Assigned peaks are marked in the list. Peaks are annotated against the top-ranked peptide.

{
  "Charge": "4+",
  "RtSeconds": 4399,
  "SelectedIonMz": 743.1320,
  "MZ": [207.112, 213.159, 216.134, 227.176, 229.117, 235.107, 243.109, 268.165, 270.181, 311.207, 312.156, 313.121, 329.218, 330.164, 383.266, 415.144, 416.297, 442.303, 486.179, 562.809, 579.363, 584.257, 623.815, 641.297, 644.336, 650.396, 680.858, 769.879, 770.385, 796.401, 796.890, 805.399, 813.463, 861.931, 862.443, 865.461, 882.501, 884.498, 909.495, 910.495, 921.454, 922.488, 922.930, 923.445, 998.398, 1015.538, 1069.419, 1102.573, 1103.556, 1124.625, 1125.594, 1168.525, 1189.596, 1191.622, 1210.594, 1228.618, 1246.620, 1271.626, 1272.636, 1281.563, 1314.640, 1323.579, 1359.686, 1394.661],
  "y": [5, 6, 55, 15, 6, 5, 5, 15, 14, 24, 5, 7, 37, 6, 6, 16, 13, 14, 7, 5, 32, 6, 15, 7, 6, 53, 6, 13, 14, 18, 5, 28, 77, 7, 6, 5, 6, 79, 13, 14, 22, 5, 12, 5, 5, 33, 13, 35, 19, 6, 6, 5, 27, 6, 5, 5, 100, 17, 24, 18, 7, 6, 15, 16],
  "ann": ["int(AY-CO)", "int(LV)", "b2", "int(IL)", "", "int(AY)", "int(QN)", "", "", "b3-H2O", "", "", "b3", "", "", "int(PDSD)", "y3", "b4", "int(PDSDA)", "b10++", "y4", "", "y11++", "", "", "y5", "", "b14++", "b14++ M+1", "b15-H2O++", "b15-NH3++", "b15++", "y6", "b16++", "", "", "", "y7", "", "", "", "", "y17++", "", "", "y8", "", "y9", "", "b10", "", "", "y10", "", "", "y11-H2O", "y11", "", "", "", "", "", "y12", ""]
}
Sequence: SKILVFGHQNPDSDAIGSSMAYAYLKR via the M+1 peak
Match confidence: 0.90
PTMs: none; Formula: C132H206N36O40S; Backbone bonds with an ion: 15 of 26; Residues the ladder does not order: S1-K2, V5-N10, P11-D14, L25-R27

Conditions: Sample species: Streptococcus mutans serotype C. The proteins underwent trypsin digestion. Instrument used: Q Exactive HF.